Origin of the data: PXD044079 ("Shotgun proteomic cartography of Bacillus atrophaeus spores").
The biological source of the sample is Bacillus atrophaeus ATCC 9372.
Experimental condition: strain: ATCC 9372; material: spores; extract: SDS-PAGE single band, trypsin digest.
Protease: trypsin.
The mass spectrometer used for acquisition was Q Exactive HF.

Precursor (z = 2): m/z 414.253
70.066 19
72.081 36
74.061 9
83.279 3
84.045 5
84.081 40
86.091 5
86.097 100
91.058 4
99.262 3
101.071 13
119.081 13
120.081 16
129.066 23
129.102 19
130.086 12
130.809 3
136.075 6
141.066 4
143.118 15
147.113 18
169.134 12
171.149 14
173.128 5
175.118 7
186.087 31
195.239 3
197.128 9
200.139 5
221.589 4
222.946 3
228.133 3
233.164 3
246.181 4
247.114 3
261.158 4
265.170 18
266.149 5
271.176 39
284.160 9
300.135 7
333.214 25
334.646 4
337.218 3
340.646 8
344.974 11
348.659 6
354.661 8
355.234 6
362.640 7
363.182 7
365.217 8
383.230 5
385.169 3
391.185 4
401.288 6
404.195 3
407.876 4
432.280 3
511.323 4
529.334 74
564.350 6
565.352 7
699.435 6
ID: AGGLPVSVK
Posterior probability: 99%
Next best: none
Chemical formula: C37H66N10O11
Monoisotopic mass: 826.4913 Da
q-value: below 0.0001
Protein: tRNA-dihydrouridine synthase (BATR1942_01630, A0ABM5LUA1)
Position in protein: 135-143
Measured neutral mass: 826.491 Da
Matched peaks:
mz,ion
70.066,immonium P
72.081,immonium V
84.081,immonium K-NH3
86.097,immonium L/I
101.071,a2
129.066,b2
129.102,y1-H2O
130.086,y1-NH3
147.113,y1
169.134,internal-PV-CO
186.087,b3
197.128,internal-PV
228.133,internal-GGL
246.181,y2
265.170,y5^2+
266.149,internal-PVS-H2O
284.160,internal-PVS
333.214,y3
383.230,internal-PVSV
432.280,y4
511.323,y5-H2O
529.334,y5
699.435,y7